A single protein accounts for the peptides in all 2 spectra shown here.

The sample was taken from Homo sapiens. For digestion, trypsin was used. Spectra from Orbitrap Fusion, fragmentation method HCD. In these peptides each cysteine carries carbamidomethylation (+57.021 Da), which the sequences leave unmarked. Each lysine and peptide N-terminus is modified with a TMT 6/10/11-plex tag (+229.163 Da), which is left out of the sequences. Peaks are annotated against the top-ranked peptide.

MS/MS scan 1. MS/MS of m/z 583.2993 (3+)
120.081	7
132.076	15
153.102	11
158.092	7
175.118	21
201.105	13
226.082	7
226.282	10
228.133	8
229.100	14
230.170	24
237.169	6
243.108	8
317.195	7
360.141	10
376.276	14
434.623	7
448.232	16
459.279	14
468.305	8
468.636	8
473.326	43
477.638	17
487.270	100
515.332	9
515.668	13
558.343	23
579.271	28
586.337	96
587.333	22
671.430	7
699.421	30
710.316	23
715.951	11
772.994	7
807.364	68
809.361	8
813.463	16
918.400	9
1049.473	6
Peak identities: 158.092 -> y1-17, 175.118 -> y1, 201.105 -> internal-PM-28, 228.133 -> internal-IN, 229.100 -> internal-PM, 230.170 -> intact tag, 243.108 -> internal-NQ, 317.195 -> y3, 360.141 -> internal-PMM, 448.232 -> y4, 459.279 -> a3, 487.270 -> b3, 558.343 -> a4, 579.271 -> y5, 586.337 -> b4, 671.430 -> a5, 699.421 -> b5, 710.316 -> y6, 807.364 -> y7, 813.463 -> b6, 918.400 -> y8-17, 1049.473 -> y9
Proposed sequence: AGEVINQPMMMAAR
Confidence: near certain, 99%

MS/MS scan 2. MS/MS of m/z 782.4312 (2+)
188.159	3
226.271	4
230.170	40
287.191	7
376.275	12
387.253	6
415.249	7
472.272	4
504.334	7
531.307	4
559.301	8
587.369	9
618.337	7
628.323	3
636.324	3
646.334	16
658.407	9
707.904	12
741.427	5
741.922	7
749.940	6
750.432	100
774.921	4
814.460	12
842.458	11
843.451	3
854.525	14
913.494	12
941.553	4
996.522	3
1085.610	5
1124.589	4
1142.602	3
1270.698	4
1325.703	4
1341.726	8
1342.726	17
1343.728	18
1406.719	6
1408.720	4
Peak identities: 230.170 -> intact tag, 287.191 -> b1, 376.275 -> y1, 387.253 -> a2, 415.249 -> b2, 472.272 -> b3, 504.334 -> y2, 531.307 -> a4, 559.301 -> b4, 587.369 -> y3-64, 618.337 -> a5, 628.323 -> b5-18, 646.334 -> b5, 658.407 -> y4-64, 750.432 -> p-64^2, 814.460 -> a7, 842.458 -> b7, 854.525 -> y6-64, 913.494 -> b8, 941.553 -> y7-64, 1085.610 -> y9-64, 1124.589 -> b10-64
Proposed sequence: GQGSSPVAM[Oxidation]QK
Confidence: near certain, 99%

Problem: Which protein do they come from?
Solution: Vinculin (VCL, P18206).

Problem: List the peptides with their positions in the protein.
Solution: GQGSSPVAMQK (342-352), AGEVINQPMMMAAR (890-903).

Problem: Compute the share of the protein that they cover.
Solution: 25 of 1134 residues, which is 2%.